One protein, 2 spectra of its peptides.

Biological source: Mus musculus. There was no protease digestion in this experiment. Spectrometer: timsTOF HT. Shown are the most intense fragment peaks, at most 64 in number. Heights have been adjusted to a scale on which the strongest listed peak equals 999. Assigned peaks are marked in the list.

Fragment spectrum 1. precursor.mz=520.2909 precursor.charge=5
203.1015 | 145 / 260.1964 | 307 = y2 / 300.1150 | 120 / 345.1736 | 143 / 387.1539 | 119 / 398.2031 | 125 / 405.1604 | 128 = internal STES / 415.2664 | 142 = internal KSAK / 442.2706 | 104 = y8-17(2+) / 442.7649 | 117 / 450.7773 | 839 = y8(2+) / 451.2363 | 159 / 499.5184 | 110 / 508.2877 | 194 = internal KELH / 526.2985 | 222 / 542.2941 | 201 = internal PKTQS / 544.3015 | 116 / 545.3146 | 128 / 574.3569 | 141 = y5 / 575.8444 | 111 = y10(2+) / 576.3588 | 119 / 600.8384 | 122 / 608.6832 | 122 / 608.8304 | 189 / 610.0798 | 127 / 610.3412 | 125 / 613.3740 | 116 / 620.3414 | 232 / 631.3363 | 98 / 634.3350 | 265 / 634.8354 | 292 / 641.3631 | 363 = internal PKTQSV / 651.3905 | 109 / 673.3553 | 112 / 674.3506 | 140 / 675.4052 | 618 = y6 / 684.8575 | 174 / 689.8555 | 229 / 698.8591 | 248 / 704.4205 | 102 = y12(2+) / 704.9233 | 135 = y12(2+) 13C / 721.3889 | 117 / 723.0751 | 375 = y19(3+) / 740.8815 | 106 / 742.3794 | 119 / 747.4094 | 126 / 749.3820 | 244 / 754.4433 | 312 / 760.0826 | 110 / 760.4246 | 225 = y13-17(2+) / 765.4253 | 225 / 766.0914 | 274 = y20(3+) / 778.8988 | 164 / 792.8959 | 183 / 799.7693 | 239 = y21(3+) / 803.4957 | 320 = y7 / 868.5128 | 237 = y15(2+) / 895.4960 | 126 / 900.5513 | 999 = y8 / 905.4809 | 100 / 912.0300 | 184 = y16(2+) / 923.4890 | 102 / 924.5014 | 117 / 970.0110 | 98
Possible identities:
- LSTESEKSAKEKELHPKTQSVLK (99%)

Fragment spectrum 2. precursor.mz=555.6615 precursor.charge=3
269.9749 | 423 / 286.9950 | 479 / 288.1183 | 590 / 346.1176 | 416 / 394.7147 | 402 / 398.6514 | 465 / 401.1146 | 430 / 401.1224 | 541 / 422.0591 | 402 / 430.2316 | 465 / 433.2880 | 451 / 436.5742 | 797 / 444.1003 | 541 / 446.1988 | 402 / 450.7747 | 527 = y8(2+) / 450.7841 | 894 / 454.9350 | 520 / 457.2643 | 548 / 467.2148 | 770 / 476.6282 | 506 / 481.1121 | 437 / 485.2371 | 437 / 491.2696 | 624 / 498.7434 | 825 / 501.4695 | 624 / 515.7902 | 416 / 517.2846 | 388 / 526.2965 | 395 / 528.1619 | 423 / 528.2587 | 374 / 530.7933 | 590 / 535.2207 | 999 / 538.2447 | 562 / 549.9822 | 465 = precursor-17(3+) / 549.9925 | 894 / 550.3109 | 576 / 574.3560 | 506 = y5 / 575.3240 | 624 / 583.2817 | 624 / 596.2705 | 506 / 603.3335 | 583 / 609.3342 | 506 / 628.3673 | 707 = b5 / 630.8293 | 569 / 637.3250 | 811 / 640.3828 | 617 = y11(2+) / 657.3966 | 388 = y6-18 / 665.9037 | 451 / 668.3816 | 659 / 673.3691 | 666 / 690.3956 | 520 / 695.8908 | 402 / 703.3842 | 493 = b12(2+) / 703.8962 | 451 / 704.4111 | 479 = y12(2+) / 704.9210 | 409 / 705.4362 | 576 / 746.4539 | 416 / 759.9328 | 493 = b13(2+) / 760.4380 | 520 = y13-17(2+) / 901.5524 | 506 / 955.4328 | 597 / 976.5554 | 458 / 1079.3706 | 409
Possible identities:
- KEKELHPKTQSVLK (99%)

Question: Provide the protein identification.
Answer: NADH dehydrogenase [ubiquinone] flavoprotein 3, mitochondrial (Ndufv3, Q8BK30).

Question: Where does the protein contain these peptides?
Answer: LSTESEKSAKEKELHPKTQSVLK (35-57), KEKELHPKTQSVLK (44-57).

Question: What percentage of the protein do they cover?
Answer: Covered residues: 23/104 (22%).